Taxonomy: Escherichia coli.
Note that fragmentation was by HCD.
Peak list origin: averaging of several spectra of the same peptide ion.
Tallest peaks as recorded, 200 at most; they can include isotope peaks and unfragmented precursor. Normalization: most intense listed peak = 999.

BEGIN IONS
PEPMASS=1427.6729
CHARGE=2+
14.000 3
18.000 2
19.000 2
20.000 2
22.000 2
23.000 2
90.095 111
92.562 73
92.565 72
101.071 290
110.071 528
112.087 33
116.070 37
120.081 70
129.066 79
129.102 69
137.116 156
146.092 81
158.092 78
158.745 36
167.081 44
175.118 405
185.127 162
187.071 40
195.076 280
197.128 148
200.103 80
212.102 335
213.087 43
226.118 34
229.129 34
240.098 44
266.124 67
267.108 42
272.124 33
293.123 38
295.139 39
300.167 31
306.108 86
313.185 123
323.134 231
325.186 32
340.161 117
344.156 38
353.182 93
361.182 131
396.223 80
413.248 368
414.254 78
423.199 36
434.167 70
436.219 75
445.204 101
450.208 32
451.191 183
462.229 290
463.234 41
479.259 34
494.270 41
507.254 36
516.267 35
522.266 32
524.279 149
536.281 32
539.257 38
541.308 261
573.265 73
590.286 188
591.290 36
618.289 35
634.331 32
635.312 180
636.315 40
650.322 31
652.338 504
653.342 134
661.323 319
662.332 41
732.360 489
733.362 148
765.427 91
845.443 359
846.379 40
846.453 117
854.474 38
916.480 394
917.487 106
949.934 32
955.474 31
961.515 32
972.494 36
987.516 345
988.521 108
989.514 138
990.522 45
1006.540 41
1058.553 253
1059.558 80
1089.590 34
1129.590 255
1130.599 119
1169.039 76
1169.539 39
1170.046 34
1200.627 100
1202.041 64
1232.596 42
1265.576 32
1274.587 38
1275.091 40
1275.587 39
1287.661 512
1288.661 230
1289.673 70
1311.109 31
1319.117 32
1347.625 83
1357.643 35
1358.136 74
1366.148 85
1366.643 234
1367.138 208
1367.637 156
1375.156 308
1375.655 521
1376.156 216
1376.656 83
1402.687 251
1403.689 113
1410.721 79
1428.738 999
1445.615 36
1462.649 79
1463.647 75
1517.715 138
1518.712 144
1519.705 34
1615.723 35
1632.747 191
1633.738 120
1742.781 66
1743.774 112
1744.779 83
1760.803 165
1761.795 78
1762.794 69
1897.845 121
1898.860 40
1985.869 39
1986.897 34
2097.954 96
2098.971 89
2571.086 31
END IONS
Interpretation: LAQMQQLS(cam)HQDDDSAAAAALAAQTGER, high
Molecular formula: C115H188N38O45S | Calculated mass: 2853.3311 Da | Backbone bonds with an ion: 20 of 26 | From protein: Protein translocase subunit SecA (secA, P10408) | Location: 851-877 | Taxon: Escherichia coli | Residues whose order the peaks leave open: L1-A2, M4-S8, G25-E26
Peak labels: 101.071 imm(Q); 110.071 imm(H); 112.087 imm(R-NH3); 158.092 y1-NH3; 175.118 y1; 185.127 b2; 187.071 int GE; 200.103 int AQ; 266.124 int HQ; 313.185 b3; 344.156 y3-NH3; 361.182 y3; 445.204 y4-NH3; 462.229 y4; 463.234 y4+i; 573.265 y5-NH3; 590.286 y5; 591.290 y5+i; 661.323 y6; 662.332 y6+i; 732.360 y7; 733.362 y7+i; 845.443 y8; 846.453 y8+i; 916.480 y9; 917.487 y9+i; 987.516 y10; 988.521 y10+i; 1058.553 y11; 1059.558 y11+i; 1129.590 y12; 1130.599 y12+i; 1200.627 y13; 1287.661 y14; 1288.661 y14+i; 1289.673 y14+2i; 1402.687 y15; 1403.689 y15+i; 1517.715 y16; 1518.712 y16+i; 1519.705 y16+2i; 1615.723 y17-NH3; 1632.747 y17; 1633.738 y17+i; 1742.781 y18-H2O; 1743.774 y18-NH3; 1744.779 y18-NH3+i; 1760.803 y18; 1761.795 y18+i; 1762.794 y18+2i; 1897.845 y19; 1898.860 y19+i